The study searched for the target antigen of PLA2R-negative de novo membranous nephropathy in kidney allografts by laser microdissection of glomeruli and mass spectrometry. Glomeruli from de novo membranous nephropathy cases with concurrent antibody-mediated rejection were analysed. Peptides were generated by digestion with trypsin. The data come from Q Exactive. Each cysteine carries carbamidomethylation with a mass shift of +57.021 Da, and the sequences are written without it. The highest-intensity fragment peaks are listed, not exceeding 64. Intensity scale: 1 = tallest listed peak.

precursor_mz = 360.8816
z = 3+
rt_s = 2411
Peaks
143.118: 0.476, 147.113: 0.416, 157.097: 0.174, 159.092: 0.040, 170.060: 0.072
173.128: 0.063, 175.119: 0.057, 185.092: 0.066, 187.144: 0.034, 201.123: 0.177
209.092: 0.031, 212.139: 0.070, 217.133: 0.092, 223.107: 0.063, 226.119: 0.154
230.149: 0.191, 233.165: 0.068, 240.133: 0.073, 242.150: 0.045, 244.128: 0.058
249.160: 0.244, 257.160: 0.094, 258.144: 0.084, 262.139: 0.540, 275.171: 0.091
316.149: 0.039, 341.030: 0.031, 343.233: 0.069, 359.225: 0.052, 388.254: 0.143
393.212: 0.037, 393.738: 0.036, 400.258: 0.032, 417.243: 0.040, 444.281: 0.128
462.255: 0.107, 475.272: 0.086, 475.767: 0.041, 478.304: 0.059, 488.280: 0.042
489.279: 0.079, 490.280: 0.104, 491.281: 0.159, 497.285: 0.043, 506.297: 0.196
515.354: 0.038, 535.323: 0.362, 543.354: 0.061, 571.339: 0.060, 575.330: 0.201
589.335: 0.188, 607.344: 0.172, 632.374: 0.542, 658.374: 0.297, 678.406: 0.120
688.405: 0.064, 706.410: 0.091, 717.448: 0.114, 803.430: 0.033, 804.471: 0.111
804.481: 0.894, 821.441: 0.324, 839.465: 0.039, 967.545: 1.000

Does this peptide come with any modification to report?
No, none.

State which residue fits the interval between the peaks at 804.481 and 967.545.
Here the gap is 163.064, a match for tyrosine (Y) with its residue mass of 163.063.

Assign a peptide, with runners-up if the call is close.
1) LYKTLSEVK	0.98

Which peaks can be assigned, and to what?
147.113: y1 | 249.160: a2 | 316.149: int SEV | 343.233: int KTL | 393.212: int YKT | 393.738: y7-H2O++ | 462.255: y4 | 475.272: y8-H2O++ | 475.767: y8-NH3++ | 478.304: a4 | 506.297: b4 | 658.374: y6-H2O | 688.405: b6-H2O | 706.410: b6 | 804.481: y7 | 967.545: y8

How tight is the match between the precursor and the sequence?
With a calculated m/z of 360.8815, the error comes to +0.3 ppm.

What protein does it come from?
Utrophin (UTRN, P46939), residues 1481 to 1489.